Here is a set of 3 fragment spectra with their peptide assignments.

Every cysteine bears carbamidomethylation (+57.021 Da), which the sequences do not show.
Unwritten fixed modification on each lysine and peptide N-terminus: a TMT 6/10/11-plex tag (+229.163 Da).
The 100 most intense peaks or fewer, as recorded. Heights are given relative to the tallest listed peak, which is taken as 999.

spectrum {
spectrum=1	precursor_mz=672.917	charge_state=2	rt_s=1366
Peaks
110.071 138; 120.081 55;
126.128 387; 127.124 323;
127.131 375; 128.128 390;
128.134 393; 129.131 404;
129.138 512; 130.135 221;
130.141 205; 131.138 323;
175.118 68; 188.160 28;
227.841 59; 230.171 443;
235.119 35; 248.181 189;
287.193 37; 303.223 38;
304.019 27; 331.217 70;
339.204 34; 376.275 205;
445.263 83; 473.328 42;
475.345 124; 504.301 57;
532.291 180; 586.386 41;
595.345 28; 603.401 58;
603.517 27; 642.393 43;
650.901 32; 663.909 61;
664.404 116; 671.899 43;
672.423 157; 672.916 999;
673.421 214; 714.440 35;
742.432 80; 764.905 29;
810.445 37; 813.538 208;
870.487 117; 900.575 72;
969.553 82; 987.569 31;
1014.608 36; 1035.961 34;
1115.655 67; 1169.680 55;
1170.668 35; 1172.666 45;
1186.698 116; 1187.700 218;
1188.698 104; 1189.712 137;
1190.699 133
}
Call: TNSPLQVK (99%)
Identified fragments: reporter at 126.128; reporter at 127.124; reporter at 127.131; reporter at 128.128; reporter at 128.134; reporter at 129.131; reporter at 129.138; reporter at 130.135; reporter at 130.141; reporter at 131.138; intact tag at 230.171; a1 at 303.223; b1 at 331.217; internal-PLQ at 339.204; y1 at 376.275; b2 at 445.263; y2 at 475.345; a3 at 504.301; b3 at 532.291; y3 at 603.401; prec-18^2 at 663.909; prec-17^2 at 664.404; prec^2 at 672.916; prec^2 iso1 at 673.421; b5 at 742.432; y5 at 813.538; b6 at 870.487; y6 at 900.575; b7 at 969.553; y7 at 1014.608

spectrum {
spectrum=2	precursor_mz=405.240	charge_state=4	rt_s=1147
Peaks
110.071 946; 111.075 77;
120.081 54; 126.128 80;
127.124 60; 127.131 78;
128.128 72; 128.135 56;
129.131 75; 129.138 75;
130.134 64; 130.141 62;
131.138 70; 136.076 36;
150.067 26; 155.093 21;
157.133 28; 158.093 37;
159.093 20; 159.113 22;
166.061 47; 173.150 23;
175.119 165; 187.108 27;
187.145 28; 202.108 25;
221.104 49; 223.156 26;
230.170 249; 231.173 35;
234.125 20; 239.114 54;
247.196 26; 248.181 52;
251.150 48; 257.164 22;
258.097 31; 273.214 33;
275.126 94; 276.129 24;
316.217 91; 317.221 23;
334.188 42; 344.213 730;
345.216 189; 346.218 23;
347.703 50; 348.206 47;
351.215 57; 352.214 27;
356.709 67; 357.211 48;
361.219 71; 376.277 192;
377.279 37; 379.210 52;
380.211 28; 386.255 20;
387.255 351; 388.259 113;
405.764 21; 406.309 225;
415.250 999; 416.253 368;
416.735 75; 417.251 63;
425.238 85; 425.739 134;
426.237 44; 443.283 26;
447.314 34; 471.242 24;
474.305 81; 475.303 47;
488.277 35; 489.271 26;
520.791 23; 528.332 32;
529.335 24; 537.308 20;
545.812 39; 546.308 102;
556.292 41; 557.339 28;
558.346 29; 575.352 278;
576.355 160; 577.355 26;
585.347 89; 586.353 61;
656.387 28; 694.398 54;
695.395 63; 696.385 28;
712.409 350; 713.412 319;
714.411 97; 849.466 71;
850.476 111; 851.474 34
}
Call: NALGAIHHTISVR (99%)
Identified fragments: immonium H at 110.071; immonium H iso1 at 111.075; reporter at 126.128; reporter at 127.124; reporter at 127.131; reporter at 128.128; reporter at 128.135; reporter at 129.131; reporter at 129.138; reporter at 130.134; reporter at 130.141; reporter at 131.138; y1-17 at 158.093; internal-SV-28 at 159.113; y1 at 175.119; internal-SV at 187.108; internal-HT-18 at 221.104; internal-IH-28 at 223.156; intact tag at 230.170; intact tag iso1 at 231.173; internal-HT at 239.114; internal-IH at 251.150; y2-17 at 257.164; internal-HH at 275.126; internal-HH iso1 at 276.129; a1 at 316.217; a1 iso1 at 317.221; b1 at 344.213; b1 iso1 at 345.216; b1 iso2 at 346.218; y6-18^2 at 347.703; y6^2 at 356.709; y6^2 iso1 at 357.211; y3 at 361.219; internal-GAIH at 379.210; internal-GAIH iso1 at 380.211; a2 at 387.255; a2 iso1 at 388.259; b2 at 415.250; b2 iso1 at 416.253; y7^2 at 425.238; y4 at 474.305; y4 iso1 at 475.303; b3 at 528.332; y10^2 at 545.812; y5-18 at 557.339; y5 at 575.352; y5 iso1 at 576.355; y5 iso2 at 577.355; b4 at 585.347; b4 iso1 at 586.353; b5 at 656.387; y6-18 at 694.398; y6 at 712.409; y6 iso1 at 713.412; y6 iso2 at 714.411; y7 at 849.466

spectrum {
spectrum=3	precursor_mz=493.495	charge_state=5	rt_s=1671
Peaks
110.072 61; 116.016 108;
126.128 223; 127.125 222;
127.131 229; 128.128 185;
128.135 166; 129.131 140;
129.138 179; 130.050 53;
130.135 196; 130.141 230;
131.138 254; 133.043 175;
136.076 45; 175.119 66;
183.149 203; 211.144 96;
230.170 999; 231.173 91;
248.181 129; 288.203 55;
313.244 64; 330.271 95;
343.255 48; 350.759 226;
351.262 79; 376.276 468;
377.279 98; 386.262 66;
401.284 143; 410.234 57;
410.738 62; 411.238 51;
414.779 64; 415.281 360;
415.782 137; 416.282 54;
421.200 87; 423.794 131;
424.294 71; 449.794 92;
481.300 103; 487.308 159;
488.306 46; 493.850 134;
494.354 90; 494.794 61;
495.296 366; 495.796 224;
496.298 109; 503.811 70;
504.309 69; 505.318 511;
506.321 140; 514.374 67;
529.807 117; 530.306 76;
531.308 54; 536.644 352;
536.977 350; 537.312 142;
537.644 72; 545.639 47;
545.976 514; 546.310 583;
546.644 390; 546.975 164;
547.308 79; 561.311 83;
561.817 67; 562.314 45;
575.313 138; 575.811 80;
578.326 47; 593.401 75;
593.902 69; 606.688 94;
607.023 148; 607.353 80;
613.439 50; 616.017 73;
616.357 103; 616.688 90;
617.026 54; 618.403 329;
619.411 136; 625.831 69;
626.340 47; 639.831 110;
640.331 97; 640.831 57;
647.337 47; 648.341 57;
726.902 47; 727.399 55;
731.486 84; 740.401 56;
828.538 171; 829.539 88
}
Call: LKECCEKPLLEK (99%)
Identified fragments: reporter at 126.128; reporter at 127.125; reporter at 127.131; reporter at 128.128; reporter at 128.135; reporter at 129.131; reporter at 129.138; reporter at 130.135; reporter at 130.141; reporter at 131.138; immonium C(cam) at 133.043; intact tag at 230.170; intact tag iso1 at 231.173; b1 at 343.255; b2^2 at 350.759; b2^2 iso1 at 351.262; y1 at 376.276; y1 iso1 at 377.279; b3^2 at 415.281; b3^2 iso1 at 415.782; b3^2 iso2 at 416.282; y2-18 at 487.308; b4^2 at 495.296; b4^2 iso1 at 495.796; b4^2 iso2 at 496.298; y2 at 505.318; y2 iso1 at 506.321; y9^3 at 545.639; b7^3 at 545.976; b7^3 iso1 at 546.310; b7^3 iso2 at 546.644; b7^3 iso3 at 546.975; b5^2 at 575.313; b5^2 iso1 at 575.811; b8^3 at 578.326; y6^2 at 593.401; y6^2 iso1 at 593.902; b9^3 at 616.017; b9^3 iso1 at 616.357; b9^3 iso2 at 616.688; b9^3 iso3 at 617.026; y3 at 618.403; y3 iso1 at 619.411; b6^2 at 639.831; b6^2 iso1 at 640.331; b6^2 iso2 at 640.831; internal-KEC at 647.337; y4 at 731.486; y5 at 828.538; y5 iso1 at 829.539

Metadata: The sample was sourced from Homo sapiens. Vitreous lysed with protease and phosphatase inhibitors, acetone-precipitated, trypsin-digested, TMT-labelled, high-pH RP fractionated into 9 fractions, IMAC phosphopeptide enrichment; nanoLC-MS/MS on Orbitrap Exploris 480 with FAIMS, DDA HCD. Conditions of this sample: material: vitreous humor. Digest: trypsin. Note that the data were acquired on Orbitrap Exploris 480 with HCD fragmentation.